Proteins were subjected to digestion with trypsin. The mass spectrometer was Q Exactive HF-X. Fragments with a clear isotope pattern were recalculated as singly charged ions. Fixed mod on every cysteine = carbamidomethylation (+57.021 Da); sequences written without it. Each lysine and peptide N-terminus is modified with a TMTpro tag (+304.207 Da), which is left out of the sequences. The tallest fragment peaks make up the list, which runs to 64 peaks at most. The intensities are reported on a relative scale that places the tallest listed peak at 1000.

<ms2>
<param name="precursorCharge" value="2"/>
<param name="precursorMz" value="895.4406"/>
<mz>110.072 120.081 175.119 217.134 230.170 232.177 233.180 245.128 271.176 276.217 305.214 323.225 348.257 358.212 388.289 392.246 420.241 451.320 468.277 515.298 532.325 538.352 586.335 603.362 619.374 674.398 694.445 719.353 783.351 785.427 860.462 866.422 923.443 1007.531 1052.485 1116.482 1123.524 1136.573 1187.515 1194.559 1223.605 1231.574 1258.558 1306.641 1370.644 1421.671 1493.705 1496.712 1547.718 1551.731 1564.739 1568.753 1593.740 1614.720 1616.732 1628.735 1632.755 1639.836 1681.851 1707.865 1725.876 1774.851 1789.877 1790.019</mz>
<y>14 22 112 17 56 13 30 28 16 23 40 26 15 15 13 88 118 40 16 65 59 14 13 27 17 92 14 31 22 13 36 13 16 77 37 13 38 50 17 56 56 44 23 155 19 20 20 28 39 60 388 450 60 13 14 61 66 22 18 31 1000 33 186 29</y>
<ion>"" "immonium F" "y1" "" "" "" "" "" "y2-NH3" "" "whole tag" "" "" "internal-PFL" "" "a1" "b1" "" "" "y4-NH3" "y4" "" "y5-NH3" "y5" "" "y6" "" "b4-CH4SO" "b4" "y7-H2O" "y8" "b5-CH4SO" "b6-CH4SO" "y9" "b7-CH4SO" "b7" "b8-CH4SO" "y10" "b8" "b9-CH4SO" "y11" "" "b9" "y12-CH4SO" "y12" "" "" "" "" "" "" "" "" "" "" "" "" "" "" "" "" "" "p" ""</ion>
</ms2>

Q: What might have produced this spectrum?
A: DM[+15.9949]SEFGEAAPFLR (confident, 99%)

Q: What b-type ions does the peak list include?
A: b1, b4, b7, b8 and b9.

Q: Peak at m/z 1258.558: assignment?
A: The m/z 1258.558 peak is b9, meaning the first 9 residues (DMSEFGEAA), charge 1+.